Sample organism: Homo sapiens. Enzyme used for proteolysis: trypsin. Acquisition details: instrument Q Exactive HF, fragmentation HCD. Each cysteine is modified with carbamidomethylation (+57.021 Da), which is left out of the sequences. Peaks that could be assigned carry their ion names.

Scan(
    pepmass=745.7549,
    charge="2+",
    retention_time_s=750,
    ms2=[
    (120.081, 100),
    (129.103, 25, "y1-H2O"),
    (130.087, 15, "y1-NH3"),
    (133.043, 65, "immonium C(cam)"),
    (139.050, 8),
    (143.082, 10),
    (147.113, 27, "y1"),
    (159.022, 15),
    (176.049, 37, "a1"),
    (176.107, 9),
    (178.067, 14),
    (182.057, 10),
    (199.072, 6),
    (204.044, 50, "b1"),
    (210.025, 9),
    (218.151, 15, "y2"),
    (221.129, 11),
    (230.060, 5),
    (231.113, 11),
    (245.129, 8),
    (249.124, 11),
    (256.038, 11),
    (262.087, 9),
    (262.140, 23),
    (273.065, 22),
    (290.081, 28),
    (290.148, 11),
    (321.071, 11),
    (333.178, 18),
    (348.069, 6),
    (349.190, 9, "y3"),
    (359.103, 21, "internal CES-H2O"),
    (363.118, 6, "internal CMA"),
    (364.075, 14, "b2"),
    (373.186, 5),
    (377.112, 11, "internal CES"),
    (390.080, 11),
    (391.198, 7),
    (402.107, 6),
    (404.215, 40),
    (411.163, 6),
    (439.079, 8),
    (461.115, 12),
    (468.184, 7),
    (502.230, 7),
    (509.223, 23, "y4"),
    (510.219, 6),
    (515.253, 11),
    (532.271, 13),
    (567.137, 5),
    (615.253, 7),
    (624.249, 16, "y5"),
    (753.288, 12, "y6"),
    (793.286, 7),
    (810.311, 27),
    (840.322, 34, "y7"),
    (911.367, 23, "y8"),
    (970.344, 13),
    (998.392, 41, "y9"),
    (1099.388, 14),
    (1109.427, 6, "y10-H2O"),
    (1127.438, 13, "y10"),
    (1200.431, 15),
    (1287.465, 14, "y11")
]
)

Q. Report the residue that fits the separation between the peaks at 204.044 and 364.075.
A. With a residue mass of 160.031, cysteine (C) with carbamidomethylation matches the gap of 160.031.

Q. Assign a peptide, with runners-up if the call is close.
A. (+43.01)-CCESASEDCMAK, 0.90

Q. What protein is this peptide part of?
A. Vitamin D-binding protein (GC, P02774), residues 265 to 276.